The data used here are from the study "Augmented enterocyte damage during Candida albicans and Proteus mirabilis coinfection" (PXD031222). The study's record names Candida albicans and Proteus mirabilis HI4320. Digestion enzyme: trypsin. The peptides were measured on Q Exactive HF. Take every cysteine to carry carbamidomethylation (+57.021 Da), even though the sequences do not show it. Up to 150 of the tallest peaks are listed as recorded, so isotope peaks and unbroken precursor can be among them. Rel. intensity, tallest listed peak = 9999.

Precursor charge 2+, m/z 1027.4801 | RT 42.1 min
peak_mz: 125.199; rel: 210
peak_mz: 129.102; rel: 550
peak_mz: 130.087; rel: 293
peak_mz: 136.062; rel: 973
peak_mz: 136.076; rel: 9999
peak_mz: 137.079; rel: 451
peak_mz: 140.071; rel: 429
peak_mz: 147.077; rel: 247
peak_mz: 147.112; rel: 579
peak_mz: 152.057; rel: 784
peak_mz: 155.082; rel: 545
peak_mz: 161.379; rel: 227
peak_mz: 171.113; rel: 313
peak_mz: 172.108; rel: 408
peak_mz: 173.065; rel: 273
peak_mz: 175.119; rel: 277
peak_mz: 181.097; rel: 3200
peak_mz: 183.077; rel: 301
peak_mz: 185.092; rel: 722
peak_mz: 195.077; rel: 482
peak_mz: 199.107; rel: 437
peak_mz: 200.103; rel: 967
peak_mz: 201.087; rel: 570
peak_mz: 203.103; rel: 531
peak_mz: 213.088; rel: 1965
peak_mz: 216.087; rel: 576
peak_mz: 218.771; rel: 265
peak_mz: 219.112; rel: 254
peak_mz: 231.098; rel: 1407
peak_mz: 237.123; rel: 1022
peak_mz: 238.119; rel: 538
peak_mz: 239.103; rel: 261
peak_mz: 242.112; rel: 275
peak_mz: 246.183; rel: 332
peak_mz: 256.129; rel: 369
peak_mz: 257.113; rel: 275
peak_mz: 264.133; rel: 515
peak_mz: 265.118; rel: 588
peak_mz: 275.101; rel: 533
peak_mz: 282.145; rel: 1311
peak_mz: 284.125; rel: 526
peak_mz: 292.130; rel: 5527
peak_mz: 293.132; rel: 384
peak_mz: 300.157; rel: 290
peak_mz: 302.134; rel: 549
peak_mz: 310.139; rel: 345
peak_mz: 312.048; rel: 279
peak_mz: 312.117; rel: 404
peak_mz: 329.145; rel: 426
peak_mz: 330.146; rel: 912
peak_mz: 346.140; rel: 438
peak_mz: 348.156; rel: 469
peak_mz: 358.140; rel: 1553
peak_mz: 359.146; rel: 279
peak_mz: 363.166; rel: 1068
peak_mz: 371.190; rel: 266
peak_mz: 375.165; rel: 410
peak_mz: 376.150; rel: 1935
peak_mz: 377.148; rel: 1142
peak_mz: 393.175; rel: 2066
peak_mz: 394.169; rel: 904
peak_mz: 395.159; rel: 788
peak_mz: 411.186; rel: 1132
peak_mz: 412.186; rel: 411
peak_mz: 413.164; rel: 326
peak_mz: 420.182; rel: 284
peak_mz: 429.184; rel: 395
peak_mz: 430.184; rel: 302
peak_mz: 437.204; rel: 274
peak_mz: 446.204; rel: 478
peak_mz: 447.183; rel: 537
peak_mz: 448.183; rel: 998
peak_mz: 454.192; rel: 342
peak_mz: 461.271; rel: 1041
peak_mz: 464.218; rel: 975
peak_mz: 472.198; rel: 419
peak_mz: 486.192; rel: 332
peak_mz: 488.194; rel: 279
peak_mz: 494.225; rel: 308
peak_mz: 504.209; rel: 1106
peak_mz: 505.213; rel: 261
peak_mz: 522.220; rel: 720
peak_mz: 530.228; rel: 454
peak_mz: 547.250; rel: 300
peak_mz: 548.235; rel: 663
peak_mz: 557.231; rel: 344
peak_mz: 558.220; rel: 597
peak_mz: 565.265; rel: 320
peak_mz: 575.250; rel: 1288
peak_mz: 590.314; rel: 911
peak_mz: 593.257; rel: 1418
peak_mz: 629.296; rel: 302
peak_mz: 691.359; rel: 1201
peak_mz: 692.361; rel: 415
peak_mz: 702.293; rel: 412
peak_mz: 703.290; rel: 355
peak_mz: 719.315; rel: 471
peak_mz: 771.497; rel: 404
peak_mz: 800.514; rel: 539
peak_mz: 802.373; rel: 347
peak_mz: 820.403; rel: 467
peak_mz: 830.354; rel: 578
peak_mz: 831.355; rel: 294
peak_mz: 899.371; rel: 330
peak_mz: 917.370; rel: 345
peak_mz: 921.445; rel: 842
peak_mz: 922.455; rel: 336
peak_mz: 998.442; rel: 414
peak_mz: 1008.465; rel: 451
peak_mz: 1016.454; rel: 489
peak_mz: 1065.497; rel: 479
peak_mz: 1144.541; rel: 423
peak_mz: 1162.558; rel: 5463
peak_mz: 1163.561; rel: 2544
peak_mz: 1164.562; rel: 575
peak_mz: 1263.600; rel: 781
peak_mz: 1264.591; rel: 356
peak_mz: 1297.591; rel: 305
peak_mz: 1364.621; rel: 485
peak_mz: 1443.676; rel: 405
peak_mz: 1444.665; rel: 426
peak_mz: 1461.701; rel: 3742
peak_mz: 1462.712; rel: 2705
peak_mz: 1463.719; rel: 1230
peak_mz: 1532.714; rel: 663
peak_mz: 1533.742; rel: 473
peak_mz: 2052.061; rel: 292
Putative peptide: ETYQAPTTPGSTETEQSVK (0.99)
Modified residues: none
Formula: C86H136N22O36
Mass error: -1.5 ppm
Share of listed intensity explained: 67%
Identified fragments: 136.08 immonium Y, 292.13 internal YQ, 1162.56 y11, 1461.70 y14, 181.10 internal PT-H2O, 1462.71 y14 iso1, 1163.56 y11 iso1, 393.18 internal TYQ, 213.09 b2-H2O, 376.15 b3-H2O, 593.26 b5, 231.10 b2, 282.15 internal PTT-H2O, 575.25 b5-H2O, 1463.72 y14 iso2, 691.36 y6, 504.21 b4-H2O, 363.17 internal YQA, 461.27 y4, 237.12 internal TY-CO, 200.10 internal QA, 590.31 y5, 921.45 y8, 1263.60 y12, 522.22 b4, 265.12 internal TY, 147.11 y1, 1164.56 y11 iso2, 129.10 y1-H2O, 155.08 internal PG, 238.12 internal TPG-H2O, 203.10 a2, 264.13 internal YQ-CO, 1065.50 y10, 820.40 y7, 137.08 immonium Y iso1, 1008.47 y9, 199.11 internal PT, 1444.67 y14-NH3, 1144.54 y11-H2O, 692.36 y6 iso1, 375.17 internal TYQ-H2O, 172.11 internal QA-CO, 1443.68 y14-H2O, 293.13 internal YQ iso1, 256.13 internal TPG, 922.46 y8 iso1, 246.18 y2, 565.27 a5, 171.11 internal PT-CO, 494.23 a4, 130.09 y1-NH3, 300.16 internal PTT, 488.19 internal ETEQ, 242.11 internal PGS, 371.19 internal APTT, 505.21 b4-H2O iso1